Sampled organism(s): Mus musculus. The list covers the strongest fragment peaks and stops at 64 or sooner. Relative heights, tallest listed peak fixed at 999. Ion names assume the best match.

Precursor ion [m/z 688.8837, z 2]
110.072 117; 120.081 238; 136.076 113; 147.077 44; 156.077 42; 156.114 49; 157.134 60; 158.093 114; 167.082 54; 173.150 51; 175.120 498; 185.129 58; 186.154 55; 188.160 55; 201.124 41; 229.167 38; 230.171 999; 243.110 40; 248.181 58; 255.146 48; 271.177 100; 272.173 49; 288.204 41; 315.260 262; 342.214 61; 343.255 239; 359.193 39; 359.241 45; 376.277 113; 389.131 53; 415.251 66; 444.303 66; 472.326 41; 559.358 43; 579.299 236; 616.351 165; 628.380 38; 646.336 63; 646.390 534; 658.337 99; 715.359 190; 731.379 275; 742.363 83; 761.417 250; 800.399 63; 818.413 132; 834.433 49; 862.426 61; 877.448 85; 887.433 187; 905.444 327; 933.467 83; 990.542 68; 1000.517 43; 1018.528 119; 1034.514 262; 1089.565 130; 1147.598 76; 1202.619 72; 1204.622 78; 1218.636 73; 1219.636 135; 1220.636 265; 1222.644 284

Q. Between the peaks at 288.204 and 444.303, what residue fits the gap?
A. The observed gap, 156.099, agrees with the residue mass of arginine (R), 156.101.

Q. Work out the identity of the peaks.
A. 175.12 -> y1 +R, 288.20 -> y2 +L, 444.30 -> y3 +R, 1018.53 -> y8, 646.34 -> b3 +[TMT6plex]-EMR, 862.43 -> b5 +TN[Deamidated], 933.47 -> b6 +A, 1089.57 -> b7 +R, 1202.62 -> b8 +L, 158.09 -> y1-NH3, 271.18 -> y2-NH3, 1000.52 -> y8-H2O, 834.43 -> a5, 230.17 -> tag ion

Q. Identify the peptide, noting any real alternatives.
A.
  [TMT6plex]-EMRTN[Deamidated]ARLR - fairly confident